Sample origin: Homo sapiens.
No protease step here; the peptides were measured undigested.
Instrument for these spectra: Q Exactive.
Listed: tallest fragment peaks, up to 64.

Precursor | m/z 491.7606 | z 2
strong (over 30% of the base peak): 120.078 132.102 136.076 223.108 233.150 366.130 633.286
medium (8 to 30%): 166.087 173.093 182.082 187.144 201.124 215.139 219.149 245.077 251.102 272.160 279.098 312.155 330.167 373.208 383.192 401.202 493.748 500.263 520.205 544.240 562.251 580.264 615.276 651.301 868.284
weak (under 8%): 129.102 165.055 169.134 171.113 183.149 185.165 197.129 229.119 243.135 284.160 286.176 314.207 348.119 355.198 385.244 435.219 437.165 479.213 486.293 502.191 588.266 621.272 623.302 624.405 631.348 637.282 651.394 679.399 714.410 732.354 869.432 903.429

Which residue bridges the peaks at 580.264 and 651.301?
It works out to 71.037, which fits alanine (A) (residue mass 71.037).

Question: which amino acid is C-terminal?
L/I = leucine or isoleucine.

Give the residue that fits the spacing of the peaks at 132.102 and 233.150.
A gap of 101.048 fits threonine (T), residue mass 101.048.

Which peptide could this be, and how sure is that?
SYDLTAVTL 99%

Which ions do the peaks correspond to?
233.150: y2; 223.108: a2; 132.102: y1; 366.130: b3; 136.076: immonium Y; 633.286: b6-H2O; 312.155: DLT-H2O internal; 651.301: b6; 215.139: y2-H2O; 251.102: b2; 201.124: VT internal; 401.202: DLTA internal; 373.208: TAVT internal; 330.167: DLT internal; 562.251: b5-H2O; 580.264: b5; 272.160: TAV internal; 173.093: TA internal; 279.098: YD internal; 479.213: b4; 385.244: y4-H2O; 314.207: y3-H2O; 229.119: DL internal; 732.354: b7-H2O; 486.293: y5-H2O; 714.410: y7-H2O; 623.302: a6; 348.119: b3-H2O; 286.176: LTA internal; 171.113: AV internal

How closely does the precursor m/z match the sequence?
Calculated m/z 491.7582 implies an error of +4.8 ppm.

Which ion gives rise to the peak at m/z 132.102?
The identity of the m/z 132.102 peak is y1: the last residue (L), charge 1+.

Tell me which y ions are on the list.
y1 and y2.

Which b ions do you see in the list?
b2, b3, b4, b5 and b6.